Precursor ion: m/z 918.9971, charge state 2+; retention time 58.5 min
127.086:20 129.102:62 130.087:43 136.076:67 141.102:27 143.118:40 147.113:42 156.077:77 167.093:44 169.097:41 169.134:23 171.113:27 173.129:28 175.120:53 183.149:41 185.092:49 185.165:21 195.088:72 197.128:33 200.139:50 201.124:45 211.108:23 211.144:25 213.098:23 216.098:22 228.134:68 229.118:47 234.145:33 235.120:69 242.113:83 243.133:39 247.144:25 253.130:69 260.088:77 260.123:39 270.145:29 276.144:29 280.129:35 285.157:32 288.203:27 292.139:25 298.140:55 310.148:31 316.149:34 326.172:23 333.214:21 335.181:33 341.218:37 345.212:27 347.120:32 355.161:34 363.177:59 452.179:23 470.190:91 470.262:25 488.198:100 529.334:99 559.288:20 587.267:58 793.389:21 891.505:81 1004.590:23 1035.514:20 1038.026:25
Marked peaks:
147.113,y(1)
333.214,y(3)
529.334,y(5)
891.505,y(9)
1004.590,y(10)
229.118,b(2)
316.149,b(3)
488.198,b(5)
587.267,b(6)
129.102,y(1)-H2O
130.087,y(1)-NH3
211.108,b(2)-H2O
298.140,b(3)-H2O
355.161,b(4)-H2O
470.190,b(5)-H2O
201.124,a(2)
260.088,int(SGD)
292.139,int(GHP)
347.120,int(SSGD)
363.177,int(PAGH)
Possible peptides:
* (fo)-LSSGDVFVIPAGHPVSVK, probability 0.90
Mods: formylation on the N-terminus | Theoretical neutral mass: 1835.9781 Da | Precursor mass error: +0.8 ppm | Matched intensity: 39% | Backbone bonds with an ion: 9 of 17 | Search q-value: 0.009 | Observed mass: 1835.980 Da | Order not shown by the fragments: L1-S2, G4-D5, F7-V8, P10-H13, P14-V15, S16-V17

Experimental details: Proteins were proteolysed with trypsin. Tandem mass spectra were obtained by HCD.